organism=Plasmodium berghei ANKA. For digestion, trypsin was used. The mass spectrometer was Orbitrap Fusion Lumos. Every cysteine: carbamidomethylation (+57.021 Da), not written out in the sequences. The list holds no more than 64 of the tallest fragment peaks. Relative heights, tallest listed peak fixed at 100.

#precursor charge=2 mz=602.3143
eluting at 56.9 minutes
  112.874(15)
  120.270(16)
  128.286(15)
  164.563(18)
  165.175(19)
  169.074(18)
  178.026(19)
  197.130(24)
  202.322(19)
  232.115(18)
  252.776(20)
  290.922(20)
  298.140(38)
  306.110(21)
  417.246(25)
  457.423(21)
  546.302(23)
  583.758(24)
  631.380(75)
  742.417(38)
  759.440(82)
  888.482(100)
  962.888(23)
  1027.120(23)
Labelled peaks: y3 (417.25); y5 (631.38); y6 (759.44); y7 (888.48); y6-NH3 (742.42); b3-H2O (298.14)
Rank 1: DSIEQTILER
Probability correct: 0.90
PTMs: none
Formula: C50H86N14O20
Intensity explained: 50%
Bonds covered: 4 of 9
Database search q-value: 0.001
Protein match: SNF2 helicase, putative (PBANKA_0508100, A0A509AG56)
Residues: 1512-1521
Organism: Plasmodium berghei
Neutral mass: 1202.614 Da
Stretches of unproven order: D1-I3, T6-I7, L8-R10